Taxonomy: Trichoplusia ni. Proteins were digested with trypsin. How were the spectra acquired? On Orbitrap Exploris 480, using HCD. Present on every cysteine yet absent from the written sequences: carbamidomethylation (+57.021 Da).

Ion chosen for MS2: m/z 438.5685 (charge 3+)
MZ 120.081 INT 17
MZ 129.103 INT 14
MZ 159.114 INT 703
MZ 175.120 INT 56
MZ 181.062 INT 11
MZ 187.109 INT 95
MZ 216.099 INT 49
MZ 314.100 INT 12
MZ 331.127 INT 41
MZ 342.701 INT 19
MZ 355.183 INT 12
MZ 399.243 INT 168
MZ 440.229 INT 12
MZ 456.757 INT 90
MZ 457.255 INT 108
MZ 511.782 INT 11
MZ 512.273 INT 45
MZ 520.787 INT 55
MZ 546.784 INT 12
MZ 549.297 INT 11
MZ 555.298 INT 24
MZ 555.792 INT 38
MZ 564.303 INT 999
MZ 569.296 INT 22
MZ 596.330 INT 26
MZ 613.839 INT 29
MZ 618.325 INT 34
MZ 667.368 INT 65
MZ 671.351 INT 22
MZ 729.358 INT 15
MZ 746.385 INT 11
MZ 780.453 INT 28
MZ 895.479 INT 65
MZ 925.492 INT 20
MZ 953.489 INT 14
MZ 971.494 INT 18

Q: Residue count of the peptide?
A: The peptide is 12 residues long.

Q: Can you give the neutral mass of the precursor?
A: First m/z − 1.00728, then × 3: 1312.684 Da.

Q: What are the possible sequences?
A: SVSQDLARPNAR
Assignment confidence: 99%

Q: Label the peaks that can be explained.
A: y1 = 175.120, y4 = 457.255, y6++ = 342.701, y7++ = 399.243, y8++ = 456.757, y9++ = 520.787, y10++ = 564.303, y11++ = 613.839, b2 = 187.109, y4-NH3 = 440.229, y5-NH3 = 596.330, y6-NH3 = 667.368, y7-NH3 = 780.453, y8-NH3 = 895.479, y9-H2O++ = 511.782, y9-NH3++ = 512.273, y10-H2O++ = 555.298, y10-NH3++ = 555.792, a2 = 159.114, internal-SQ = 216.099, internal-SQD = 331.127

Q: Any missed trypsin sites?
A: Missed sites: 0.

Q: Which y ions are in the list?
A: y1, y4, y6, y7, y8, y9, y10 and y11.

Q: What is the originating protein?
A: Talin-1 isoform X1 (LOC113499982, A0A7E5W6Y1), residues 1338 to 1349.